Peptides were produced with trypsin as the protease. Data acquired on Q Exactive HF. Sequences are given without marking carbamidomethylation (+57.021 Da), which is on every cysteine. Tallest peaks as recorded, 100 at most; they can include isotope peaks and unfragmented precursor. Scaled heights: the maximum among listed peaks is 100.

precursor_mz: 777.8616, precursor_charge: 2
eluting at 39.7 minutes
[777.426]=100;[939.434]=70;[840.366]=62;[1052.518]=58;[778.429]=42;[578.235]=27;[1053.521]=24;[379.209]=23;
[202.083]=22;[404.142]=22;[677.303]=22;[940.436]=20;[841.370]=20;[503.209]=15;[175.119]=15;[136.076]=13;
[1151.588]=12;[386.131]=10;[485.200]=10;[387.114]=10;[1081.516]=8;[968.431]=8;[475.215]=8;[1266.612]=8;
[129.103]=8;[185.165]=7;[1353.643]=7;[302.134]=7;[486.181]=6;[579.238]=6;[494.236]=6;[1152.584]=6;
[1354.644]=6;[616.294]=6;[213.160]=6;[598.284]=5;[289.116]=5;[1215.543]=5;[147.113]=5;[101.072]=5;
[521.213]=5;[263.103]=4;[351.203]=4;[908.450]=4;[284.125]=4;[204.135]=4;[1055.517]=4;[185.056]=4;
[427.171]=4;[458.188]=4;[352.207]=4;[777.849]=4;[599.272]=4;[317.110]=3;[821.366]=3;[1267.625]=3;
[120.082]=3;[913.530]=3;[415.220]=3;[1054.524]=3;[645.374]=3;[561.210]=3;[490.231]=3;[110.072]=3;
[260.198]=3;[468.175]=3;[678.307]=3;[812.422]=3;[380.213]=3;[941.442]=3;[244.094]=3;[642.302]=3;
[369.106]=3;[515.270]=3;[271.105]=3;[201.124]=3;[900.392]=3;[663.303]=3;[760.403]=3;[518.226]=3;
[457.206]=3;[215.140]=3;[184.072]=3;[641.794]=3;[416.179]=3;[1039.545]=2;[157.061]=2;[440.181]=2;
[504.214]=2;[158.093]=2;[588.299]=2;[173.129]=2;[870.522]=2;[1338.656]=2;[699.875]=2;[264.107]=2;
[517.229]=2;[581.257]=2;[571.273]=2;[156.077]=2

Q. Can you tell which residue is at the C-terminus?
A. R, arginine.

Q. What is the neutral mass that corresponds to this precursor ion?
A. 1553.709 Da, found by subtracting 1.00728 from the m/z and multiplying the difference by 2.

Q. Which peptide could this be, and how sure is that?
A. SNSDVIVYVGCGER
Confidence in the match: 0.99
Competing matches: n/a

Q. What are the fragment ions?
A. 136.076: Y immonium, 158.093: y1-NH3, 175.119: y1, 184.072: b2-H2O, 185.056: b2-NH3, 185.165: internal-VI-CO, 202.083: b2, 213.160: internal-VI, 271.105: b3-H2O, 284.125: internal-SDV-H2O, 289.116: b3, 302.134: internal-SDV, 317.110: internal-NSD, 386.131: b4-H2O, 387.114: b4-NH3, 404.142: b4, 415.220: internal-SDVI, 416.179: internal-NSDV, 475.215: a5, 485.200: b5-H2O, 486.181: b5-NH3, 503.209: b5, 504.214: b5 M+1, 521.213: y4, 561.210: y5-NH3, 578.235: y5, 579.238: y5 M+1, 588.299: a6, 598.284: b6-H2O, 599.272: b6-NH3, 616.294: b6, 677.303: y6, 678.307: y6 M+1, 840.366: y7, 841.370: y7 M+1, 939.434: y8, 940.436: y8 M+1, 941.442: y8 M+2, 1052.518: y9, 1053.521: y9 M+1, 1054.524: y9 M+2, 1151.588: y10, 1152.584: y10 M+1, 1266.612: y11, 1267.625: y11 M+1, 1353.643: y12, 1354.644: y12 M+1

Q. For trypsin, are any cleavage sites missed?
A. None.